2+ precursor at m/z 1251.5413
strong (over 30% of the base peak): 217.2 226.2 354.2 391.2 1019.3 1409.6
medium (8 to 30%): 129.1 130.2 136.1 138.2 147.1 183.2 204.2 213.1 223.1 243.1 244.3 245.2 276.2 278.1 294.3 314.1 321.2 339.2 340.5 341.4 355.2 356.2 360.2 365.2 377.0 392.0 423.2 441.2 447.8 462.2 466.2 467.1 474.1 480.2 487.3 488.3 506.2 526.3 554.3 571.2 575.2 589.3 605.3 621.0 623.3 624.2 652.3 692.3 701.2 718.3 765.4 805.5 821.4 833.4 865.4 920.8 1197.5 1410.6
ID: LPQQSYNFDPDTC[Carbamidomethyl]DESVDPFK (0.99)
Modified residues: carbamidomethylation on C13
Formula: C109H156N26O40S
Theoretical neutral mass: 2501.0693 Da
Precursor mass error: -0.5 ppm
Backbone bonds with an ion: 12 of 20
Protein match: Transforming acidic coiled-coil-containing protein 2 (TACC2, O95359)
Stretches of unproven order: L1-Q3, Y6-D9, P10-D11, T12-D14
Annotation: 391.2 [y3], 1409.6 [y12], 506.2 [y4], 294.3 [y2], 821.4 [y7], 692.3 [y6], 129.1 [y1-H2O], 467.1 [b4], 339.2 [b3], 136.1 [imm(Y)], 554.3 [b5], 183.2 [a2], 605.3 [y5], 392.0 [y3 isotope], 1197.5 [y10], 147.1 [y1], 321.2 [b3-H2O], 1410.6 [y12 isotope], 276.2 [y2-H2O], 526.3 [a5]

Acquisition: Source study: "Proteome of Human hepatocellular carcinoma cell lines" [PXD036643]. Sample origin: Homo sapiens. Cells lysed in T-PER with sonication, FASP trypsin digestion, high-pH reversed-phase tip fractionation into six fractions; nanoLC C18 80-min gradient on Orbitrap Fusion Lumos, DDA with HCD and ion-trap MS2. Conditions of this sample: run type: fraction series; strain: HCCLM3; material: cultured cells; health: hepatocellular carcinoma; medium: DMEM with 10% fetal bovine serum; extract: whole-cell lysate tryptic peptides, high-pH reversed-phase fractionated; fraction: 3. Protease used: trypsin. Dissociation method: HCD. Low-resolution MS/MS; allow 0.5 m/z on fragment masses.